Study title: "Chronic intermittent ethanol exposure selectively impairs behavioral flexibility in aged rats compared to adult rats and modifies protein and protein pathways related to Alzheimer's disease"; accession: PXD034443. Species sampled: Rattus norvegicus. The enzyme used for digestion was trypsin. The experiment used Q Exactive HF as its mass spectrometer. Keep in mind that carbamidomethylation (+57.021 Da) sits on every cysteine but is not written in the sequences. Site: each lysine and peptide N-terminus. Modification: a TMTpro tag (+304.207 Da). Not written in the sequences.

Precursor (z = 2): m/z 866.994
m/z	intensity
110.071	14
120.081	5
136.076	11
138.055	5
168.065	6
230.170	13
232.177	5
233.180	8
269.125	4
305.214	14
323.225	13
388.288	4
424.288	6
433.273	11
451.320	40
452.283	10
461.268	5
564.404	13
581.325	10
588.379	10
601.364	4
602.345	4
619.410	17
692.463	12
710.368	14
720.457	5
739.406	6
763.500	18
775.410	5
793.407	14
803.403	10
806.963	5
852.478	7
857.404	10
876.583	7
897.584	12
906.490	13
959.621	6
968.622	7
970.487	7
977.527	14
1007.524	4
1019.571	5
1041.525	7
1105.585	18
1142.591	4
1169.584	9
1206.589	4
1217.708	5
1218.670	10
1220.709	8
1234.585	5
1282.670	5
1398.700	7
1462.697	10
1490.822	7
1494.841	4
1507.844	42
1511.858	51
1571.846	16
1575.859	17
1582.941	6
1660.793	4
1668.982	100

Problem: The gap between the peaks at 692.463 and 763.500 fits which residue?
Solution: The match is alanine (A): gap 71.037, residue mass 71.037.

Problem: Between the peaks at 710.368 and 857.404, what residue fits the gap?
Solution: The spacing of 147.036 matches methionine (M) with oxidation, whose residue mass is 147.035.

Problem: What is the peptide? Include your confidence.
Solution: FEEM(+15.99)IAQIK (prob. 99%)

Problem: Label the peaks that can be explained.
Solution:
imm F	120.081
whole tag	305.214
a1	424.288
y1	451.320
b1	452.283
y2	564.404
b2	581.325
y3	692.463
b3	710.368
y4	763.500
b4-CH4SO	793.407
b4	857.404
y5	876.583
b5-CH4SO	906.490
y6-CH4SO	959.621
b5	970.487
b6-CH4SO	977.527
b6	1041.525
b7-CH4SO	1105.585
b7	1169.584
y8-CH4SO	1217.708
b8-CH4SO	1218.670
b8	1282.670

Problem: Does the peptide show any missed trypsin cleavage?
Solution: There are none.

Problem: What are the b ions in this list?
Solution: b1, b2, b3, b4, b5, b6, b7 and b8.

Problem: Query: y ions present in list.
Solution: y1, y2, y3, y4 and y5.

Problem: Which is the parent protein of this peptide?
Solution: T-complex protein 1 subunit epsilon (Cct5, Q68FQ0), residues 285 to 293.